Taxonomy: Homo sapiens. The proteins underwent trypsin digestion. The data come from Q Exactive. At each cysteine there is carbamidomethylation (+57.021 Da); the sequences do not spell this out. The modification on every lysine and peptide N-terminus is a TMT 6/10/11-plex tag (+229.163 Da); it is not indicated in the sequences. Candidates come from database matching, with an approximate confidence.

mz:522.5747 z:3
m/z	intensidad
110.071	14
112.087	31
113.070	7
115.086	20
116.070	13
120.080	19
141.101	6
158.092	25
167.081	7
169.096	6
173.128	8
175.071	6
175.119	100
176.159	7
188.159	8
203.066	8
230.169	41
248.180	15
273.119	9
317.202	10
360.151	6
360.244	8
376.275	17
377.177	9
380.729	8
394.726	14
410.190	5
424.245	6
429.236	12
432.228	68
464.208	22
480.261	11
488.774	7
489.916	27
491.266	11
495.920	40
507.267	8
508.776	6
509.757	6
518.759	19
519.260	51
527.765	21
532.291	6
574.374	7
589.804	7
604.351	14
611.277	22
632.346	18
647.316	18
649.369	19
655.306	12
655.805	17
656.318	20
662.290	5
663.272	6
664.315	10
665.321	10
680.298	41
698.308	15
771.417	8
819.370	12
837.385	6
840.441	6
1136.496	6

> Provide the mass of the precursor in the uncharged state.
Multiplying (m/z − 1.00728) by 3 gives a neutral mass of 1564.702 Da.

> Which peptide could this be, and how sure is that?
SDSLRS(+79.97)FSSDR (0.99)

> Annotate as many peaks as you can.
112.087 is Imm-R-NH3 | 120.080 is Imm-F | 158.092 is y1-NH3 | 175.071 is int(SS) | 175.119 is y1 | 203.066 is int(DS) | 230.169 is tag ion | 273.119 is y2-NH3 | 317.202 is b1 | 360.151 is y3-NH3 | 377.177 is y3 | 394.726 is b5²⁺ | 429.236 is b6-H3PO4²⁺ | 432.228 is b2 | 464.208 is y4 | 489.916 is precursor-H3PO4³⁺ | 491.266 is a3 | 518.759 is y9-H3PO4²⁺ | 519.260 is b3 | 589.804 is b9-H3PO4²⁺ | 604.351 is a4 | 611.277 is y5 | 632.346 is b4 | 647.316 is b10-H3PO4²⁺ | 680.298 is y6-H3PO4 | 771.417 is b5-NH3